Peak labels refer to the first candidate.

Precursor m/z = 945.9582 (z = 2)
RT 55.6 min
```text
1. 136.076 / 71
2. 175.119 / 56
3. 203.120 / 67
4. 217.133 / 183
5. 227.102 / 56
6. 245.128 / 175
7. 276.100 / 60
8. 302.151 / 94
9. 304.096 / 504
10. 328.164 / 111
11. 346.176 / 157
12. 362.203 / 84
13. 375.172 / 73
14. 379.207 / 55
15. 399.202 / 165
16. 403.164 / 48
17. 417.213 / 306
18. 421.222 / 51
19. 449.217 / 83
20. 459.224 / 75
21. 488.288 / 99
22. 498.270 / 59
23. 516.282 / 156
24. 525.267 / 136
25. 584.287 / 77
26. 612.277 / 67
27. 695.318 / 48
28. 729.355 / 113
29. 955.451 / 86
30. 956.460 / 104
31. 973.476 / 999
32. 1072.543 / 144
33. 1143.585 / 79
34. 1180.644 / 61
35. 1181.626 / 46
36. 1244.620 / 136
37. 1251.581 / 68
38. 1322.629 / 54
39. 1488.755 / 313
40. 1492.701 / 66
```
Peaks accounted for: 136.076 [immonium Y], 217.133 [int. PF-CO], 245.128 [int. PF], 276.100 [a(3)], 302.151 [int. PFG], 304.096 [b(3)], 328.164 [int. PFT-H2O], 346.176 [int. PFT], 362.203 [y(3)], 375.172 [a(4)], 403.164 [b(4)], 417.213 [int. PFTA], 449.217 [int. PFGF], 516.282 [int. PFTAV], 525.267 [y(4)], 612.277 [int. PFGFY], 729.355 [y(6)], 973.476 [y(8)], 1072.543 [y(9)], 1143.585 [y(10)], 1244.620 [y(11)], 1488.755 [y(13)]
Sequences that fit:
  GDMVPFTAVPFGFYTNK	secure
Modified residues: none; Molecular formula: C90H127N19O24S; Precursor error: -0.2 ppm; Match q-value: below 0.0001; Measured neutral mass: 1889.902 Da

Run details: Proteolysis: trypsin. Spectra were acquired on Q Exactive.